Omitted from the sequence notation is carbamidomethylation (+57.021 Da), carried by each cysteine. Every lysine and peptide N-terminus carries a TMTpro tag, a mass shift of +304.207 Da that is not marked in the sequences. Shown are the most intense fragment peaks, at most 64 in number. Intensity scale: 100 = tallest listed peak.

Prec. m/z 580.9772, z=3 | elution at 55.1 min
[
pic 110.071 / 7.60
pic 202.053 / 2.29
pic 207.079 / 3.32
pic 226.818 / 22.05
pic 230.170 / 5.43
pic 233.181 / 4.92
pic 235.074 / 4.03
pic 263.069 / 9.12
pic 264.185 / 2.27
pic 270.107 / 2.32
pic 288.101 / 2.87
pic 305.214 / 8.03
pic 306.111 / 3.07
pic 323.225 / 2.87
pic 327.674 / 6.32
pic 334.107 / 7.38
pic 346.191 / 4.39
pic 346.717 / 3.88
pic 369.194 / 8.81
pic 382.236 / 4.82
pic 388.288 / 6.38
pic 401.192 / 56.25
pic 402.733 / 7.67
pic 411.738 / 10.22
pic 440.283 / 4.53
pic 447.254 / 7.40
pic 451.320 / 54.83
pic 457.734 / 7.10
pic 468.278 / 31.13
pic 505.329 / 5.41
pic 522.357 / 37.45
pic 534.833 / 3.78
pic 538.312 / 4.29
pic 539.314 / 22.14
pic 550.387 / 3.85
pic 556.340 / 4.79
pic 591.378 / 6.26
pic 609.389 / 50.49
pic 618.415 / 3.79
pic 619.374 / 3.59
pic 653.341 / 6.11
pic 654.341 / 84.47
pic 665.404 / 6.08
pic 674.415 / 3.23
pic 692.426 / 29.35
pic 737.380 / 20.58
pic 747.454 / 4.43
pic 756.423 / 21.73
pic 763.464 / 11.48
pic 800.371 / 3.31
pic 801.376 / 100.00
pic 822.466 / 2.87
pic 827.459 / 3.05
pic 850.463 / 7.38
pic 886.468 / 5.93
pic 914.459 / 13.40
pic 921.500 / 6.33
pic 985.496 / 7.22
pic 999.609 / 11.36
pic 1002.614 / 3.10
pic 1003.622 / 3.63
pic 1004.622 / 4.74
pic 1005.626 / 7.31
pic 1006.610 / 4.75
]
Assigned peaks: y(1) (451.320), y(2) (522.357), y(3) (609.389), y(4) (756.423), y(5) (827.459), b(1) (468.278), b(2) (539.314), b(3) (654.341), b(4) (801.376), b(5) (914.459), b(6) (985.496), y(2)-NH3 (505.329), y(3)-H2O (591.378), y(4)-CH4SO (692.426), y(5)-CH4SO (763.464), b(4)-CH4SO (737.380), b(5)-CH4SO (850.463), b(6)-CH4SO (921.500), a(1) (440.283), a(5) (886.468), M(ox)S-CO internal (207.079), M(ox)S internal (235.074), DM(ox) internal (263.069), AM(ox)S-H2O internal (288.101), AM(ox)S internal (306.111), ADM(ox) internal (334.107), tag ion (305.214)
Suggested sequence: YADM(ox)LAM(ox)SAK, very high, 99%
Modified residues: oxidation on M4 and oxidation on M7; Molecular formula: C63[13C]14H127N13[15N]4O23S2; Precursor error: +0.8 ppm; Bonds covered: 9 of 9; Neutral mass: 1739.910 Da

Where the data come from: Proteolytic enzyme: trypsin. These spectra were measured on Orbitrap Fusion Lumos.